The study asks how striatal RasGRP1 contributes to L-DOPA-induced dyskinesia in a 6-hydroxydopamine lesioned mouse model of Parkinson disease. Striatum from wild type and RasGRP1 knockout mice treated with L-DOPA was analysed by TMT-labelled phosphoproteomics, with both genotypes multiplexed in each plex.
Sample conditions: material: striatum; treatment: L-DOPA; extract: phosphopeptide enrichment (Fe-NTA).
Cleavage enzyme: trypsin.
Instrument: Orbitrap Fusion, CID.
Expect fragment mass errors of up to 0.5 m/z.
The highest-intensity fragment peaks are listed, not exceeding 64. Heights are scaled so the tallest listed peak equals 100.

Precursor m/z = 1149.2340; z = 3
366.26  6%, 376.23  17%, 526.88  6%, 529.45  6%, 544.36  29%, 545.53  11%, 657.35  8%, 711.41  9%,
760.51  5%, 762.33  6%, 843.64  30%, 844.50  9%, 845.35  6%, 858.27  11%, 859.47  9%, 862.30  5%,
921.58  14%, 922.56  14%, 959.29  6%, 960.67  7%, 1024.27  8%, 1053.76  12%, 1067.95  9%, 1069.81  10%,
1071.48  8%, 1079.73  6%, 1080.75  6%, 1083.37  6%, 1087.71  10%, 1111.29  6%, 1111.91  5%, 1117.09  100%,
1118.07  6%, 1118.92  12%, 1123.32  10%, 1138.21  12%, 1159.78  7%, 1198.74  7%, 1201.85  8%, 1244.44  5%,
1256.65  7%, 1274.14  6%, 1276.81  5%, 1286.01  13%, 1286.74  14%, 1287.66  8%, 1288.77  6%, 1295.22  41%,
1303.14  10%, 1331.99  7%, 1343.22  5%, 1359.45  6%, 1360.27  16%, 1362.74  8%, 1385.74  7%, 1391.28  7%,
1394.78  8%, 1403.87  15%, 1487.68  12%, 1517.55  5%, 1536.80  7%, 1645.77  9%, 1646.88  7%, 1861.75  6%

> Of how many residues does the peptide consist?
Residues: 27.

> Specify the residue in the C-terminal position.
Lysine [K].

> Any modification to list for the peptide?
Yes, report a TMT 6/10/11-plex tag on the N-terminus, carbamidomethylation on C11, phosphorylation on S24 and a TMT 6/10/11-plex tag on K27.

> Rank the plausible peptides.
(tmt)-SLVQDAPLSDC(cam)TETIEGLAEQTFS(ph)PAK(tmt) - 98%

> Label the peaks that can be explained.
843.64 → b6
544.36 → y3
376.23 → y1
921.58 → b15-H2O(2+)
1053.76 → b8
858.27 → y5
545.53 → y3 13C
1087.71 → y7
711.41 → y4
844.50 → b6 13C
1645.77 → b13
1071.48 → b18-H2O(2+) or b18-NH3(2+)
657.35 → b4
1646.88 → b13 13C
529.45 → b3
760.51 → y5-H3PO4

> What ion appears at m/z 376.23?
At m/z 376.23 the ion is y1, which denotes the last residue (K), charge 1+.

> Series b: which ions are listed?
b3, b4, b6, b8 and b13.

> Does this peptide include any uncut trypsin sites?
Count: 0.

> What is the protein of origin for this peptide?
Alpha-adducin (Add1, E9Q1K3), residues 532 to 558.